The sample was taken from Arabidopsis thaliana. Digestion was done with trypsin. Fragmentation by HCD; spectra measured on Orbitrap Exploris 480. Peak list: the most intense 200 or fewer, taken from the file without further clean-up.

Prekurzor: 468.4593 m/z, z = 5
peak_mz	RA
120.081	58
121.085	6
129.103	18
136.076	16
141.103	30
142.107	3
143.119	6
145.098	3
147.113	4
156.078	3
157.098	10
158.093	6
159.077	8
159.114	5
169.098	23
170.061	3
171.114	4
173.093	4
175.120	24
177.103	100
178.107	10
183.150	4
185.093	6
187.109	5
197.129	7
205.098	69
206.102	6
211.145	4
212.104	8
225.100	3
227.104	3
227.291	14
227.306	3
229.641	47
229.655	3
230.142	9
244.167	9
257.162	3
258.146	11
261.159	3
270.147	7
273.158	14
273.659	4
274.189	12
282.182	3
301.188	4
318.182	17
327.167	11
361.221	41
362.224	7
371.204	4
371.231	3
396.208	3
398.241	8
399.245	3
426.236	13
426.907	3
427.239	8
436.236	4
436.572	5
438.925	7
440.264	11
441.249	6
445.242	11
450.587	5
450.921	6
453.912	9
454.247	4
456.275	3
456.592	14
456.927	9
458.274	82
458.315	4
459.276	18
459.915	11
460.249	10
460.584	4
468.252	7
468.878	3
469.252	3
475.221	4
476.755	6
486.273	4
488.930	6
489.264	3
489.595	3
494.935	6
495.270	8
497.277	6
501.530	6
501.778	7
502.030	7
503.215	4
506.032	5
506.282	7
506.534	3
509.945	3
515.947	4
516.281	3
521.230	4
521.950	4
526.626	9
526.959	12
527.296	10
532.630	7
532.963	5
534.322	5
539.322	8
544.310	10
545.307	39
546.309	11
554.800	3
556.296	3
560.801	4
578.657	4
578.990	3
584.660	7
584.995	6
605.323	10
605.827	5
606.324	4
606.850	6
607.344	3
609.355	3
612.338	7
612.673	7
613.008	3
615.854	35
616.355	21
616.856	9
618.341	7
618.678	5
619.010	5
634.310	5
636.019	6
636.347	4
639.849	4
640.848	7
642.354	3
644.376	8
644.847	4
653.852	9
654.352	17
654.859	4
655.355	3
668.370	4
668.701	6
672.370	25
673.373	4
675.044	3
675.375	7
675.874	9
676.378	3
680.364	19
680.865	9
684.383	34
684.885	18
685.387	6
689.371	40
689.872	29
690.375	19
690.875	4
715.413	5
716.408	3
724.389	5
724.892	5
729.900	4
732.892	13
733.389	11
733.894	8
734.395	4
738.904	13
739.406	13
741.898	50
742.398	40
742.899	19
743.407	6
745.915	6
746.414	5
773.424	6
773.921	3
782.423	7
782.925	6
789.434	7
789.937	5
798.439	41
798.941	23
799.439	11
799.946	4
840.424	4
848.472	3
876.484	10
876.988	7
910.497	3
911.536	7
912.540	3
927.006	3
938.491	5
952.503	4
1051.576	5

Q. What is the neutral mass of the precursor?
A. 2337.260 Da, calculated as (m/z − 1.00728) × 5.

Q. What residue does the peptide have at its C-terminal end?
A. Arginine (R)

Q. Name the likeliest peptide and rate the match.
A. GFLPATGVLN[Deamidated]HYRPVAVSPSVR (99%)

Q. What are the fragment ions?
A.
120.081  imm F
121.085  imm F M+1
129.103  internal-GV-CO
136.076  imm Y
141.103  internal-PA-CO
142.107  internal-PA-CO M+1
143.119  internal-VA-CO
145.098  internal-AT-CO
157.098  internal-GV
158.093  y1-NH3
159.077  internal-TG
159.114  internal-VS-CO
169.098  internal-PA
171.114  internal-VA
173.093  internal-AT
175.120  y1
177.103  a2
178.107  a2 M+1
183.150  internal-LP-CO
185.093  internal-SP
187.109  internal-VS
197.129  internal-PV
205.098  b2
206.102  b2 M+1
211.145  internal-LP
229.641  y4 2+
230.142  y4 2+ M+1
257.162  y2-NH3
258.146  internal-TGV
261.159  internal-FL
270.147  internal-PAT
273.158  y5 2+
273.659  y5 2+ M+1
274.189  y2
282.182  internal-LPA
318.182  b3
327.167  internal-PATG
361.221  y3
362.224  y3 M+1
371.231  internal-TGVL
426.236  internal-PATGV
427.239  internal-PATGV M+1
440.264  y4-H2O
441.249  y4-NH3
456.275  y9 2+
456.592  y12 3+
456.927  y12 3+ M+1
458.274  y4
459.276  y4 M+1
486.273  b5
494.935  y13 3+
495.270  y13 3+ M+1
532.630  y14 3+
532.963  y14 3+ M+1
534.322  y10 2+
539.322  internal-PATGVL
545.307  y5
546.309  y5 M+1
554.800  b11 2+
584.660  y16 3+
584.995  y16 3+ M+1
606.850  y11-H2O 2+
607.344  y11-NH3 2+
615.854  y11 2+
616.355  y11 2+ M+1
616.856  y11 2+ M+2
618.341  y17 3+
618.678  y17 3+ M+1
619.010  y17 3+ M+2
644.376  y6
675.375  y12-H2O 2+
675.874  y12-NH3 2+
676.378  y12-NH3 2+ M+1
684.383  y12 2+
684.885  y12 2+ M+1
685.387  y12 2+ M+2
715.413  y7
732.892  y13-H2O 2+
733.389  y13-H2O 2+ M+1
733.894  y13-H2O 2+ M+2
734.395  y13-H2O 2+ M+3
741.898  y13 2+
742.398  y13 2+ M+1
742.899  y13 2+ M+2
743.407  y13 2+ M+3
789.434  y14-H2O 2+
789.937  y14-H2O 2+ M+1
798.439  y14 2+
798.941  y14 2+ M+1
799.439  y14 2+ M+2
799.946  y14 2+ M+3
876.484  y16 2+
876.988  y16 2+ M+1
911.536  y9
912.540  y9 M+1
927.006  y17 2+

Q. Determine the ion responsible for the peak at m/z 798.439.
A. The peak at m/z 798.439 is the ion y14 2+, which here means the last 14 residues (LNHYRPVAVSPSVR), charge 2+.

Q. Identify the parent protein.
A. Methylcrotonoyl-CoA carboxylase subunit alpha, mitochondrial (MCCA, Q42523), residues 384 to 405 (not unique: other genes encoding it, 2).

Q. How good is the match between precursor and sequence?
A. Calc. m/z 468.4591, error +0.3 ppm.